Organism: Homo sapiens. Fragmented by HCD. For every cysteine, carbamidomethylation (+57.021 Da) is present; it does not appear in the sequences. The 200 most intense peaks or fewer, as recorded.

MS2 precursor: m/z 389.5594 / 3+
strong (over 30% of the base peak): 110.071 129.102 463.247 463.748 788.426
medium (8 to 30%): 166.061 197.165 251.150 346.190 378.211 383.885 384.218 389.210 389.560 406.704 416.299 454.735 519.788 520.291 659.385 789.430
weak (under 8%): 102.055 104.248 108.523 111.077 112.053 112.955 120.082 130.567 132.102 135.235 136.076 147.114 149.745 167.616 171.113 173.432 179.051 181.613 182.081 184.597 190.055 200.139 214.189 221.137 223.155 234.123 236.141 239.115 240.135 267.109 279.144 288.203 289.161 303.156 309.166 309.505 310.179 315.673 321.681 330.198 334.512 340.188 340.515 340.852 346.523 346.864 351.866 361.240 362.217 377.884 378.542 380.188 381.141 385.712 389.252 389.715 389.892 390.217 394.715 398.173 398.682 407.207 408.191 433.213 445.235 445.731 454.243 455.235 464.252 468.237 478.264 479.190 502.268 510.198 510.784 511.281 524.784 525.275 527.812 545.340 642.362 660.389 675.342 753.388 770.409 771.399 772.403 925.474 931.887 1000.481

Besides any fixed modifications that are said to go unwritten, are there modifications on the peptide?
No modification to report.

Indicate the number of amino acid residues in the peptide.
9 amino acid residues.

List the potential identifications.
KIHENEKRL
Reliability: 99%
Could also be: none

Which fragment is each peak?
132.102 -> y1, 288.203 -> y2, 416.299 -> y3, 545.340 -> y4, 659.385 -> y5, 330.198 -> y5 2+, 788.426 -> y6, 394.715 -> y6 2+, 463.247 -> y7 2+, 309.166 -> y7 3+, 519.788 -> y8 2+, 346.864 -> y8 3+, 200.139 -> y3-NH3 2+, 642.362 -> y5-NH3, 321.681 -> y5-NH3 2+, 770.409 -> y6-H2O, 771.399 -> y6-NH3, 385.712 -> y6-H2O 2+, 454.243 -> y7-H2O 2+, 454.735 -> y7-NH3 2+, 510.784 -> y8-H2O 2+, 511.281 -> y8-NH3 2+, 362.217 -> b3-NH3, 181.613 -> b3-NH3 2+, 303.156 -> b5-NH3 2+, 214.189 -> a2, 383.885 -> p-NH3 3+, 389.560 -> p 3+, 223.155 -> int(IH-CO), 239.115 -> int(HE-CO), 251.150 -> int(IH), 267.109 -> int(HE), 510.198 -> int(HENE), 102.055 -> imm E, 110.071 -> imm H, 384.218 -> p-NH3 3+ isotope, 389.892 -> p 3+ isotope, 455.235 -> y7-NH3 2+ isotope, 463.748 -> y7 2+ isotope, 464.252 -> y7 2+ 2nd isotope, 520.291 -> y8 2+ isotope, 660.389 -> y5 isotope, 772.403 -> y6-NH3 isotope, 789.430 -> y6 isotope